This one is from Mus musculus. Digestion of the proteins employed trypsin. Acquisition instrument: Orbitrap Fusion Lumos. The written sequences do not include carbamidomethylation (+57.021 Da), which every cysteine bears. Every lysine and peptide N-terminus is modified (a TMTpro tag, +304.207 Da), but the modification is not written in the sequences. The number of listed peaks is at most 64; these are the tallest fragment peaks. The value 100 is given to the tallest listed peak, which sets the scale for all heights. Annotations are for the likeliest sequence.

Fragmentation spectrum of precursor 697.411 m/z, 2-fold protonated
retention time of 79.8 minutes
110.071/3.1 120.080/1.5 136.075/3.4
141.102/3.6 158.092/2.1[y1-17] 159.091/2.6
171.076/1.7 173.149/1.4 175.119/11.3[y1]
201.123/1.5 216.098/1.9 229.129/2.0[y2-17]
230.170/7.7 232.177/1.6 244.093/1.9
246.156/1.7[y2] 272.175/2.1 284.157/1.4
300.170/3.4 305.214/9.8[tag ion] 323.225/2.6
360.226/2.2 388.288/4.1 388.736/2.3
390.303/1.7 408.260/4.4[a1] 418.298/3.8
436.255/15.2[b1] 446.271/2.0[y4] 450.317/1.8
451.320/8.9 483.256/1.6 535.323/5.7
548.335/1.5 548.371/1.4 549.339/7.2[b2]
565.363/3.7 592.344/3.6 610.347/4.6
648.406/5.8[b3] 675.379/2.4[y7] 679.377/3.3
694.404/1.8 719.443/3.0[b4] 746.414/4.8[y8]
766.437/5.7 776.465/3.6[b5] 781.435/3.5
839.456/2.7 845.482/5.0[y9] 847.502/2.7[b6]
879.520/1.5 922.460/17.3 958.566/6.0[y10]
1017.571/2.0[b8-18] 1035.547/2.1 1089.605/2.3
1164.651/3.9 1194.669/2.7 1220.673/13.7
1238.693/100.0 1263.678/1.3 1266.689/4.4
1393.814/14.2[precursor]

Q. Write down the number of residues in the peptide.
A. It has 11 residues.

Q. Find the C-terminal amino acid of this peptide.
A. That is arginine (R).

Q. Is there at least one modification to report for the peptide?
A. None.

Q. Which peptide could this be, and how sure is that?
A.
- MLVAGATSIAR [firm]

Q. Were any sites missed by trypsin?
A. No missed cleavages.